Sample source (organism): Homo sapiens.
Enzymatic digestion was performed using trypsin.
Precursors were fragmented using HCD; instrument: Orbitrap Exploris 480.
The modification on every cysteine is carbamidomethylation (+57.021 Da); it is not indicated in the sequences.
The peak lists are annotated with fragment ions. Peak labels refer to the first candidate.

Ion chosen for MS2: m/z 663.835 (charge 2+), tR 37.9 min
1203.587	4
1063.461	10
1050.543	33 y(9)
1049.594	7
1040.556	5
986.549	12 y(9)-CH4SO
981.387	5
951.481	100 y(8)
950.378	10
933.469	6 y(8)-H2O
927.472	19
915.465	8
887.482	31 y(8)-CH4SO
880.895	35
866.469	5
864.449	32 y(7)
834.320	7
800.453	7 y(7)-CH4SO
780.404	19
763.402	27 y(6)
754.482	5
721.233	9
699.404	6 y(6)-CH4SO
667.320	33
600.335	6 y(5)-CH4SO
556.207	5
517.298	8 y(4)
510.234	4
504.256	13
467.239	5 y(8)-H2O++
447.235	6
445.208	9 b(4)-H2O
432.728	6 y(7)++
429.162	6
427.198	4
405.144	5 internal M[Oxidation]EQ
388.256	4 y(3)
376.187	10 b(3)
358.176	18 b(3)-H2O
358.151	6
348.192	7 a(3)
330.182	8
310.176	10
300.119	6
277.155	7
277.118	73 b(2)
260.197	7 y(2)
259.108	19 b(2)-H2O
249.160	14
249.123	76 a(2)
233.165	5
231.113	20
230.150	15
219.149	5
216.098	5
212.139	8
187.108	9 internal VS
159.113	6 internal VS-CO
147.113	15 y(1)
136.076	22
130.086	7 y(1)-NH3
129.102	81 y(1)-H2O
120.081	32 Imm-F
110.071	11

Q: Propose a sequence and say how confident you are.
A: EFVSTVM[Oxidation]EQLK
P(correct): 99%

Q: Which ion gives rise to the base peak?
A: At m/z 951.481 the ion is y(8), which denotes the last 8 residues (STVMEQLK), charge 1+.

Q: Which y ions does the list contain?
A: y1, y2, y3, y4, y6, y7, y8 and y9.

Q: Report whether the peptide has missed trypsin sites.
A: Zero missed sites.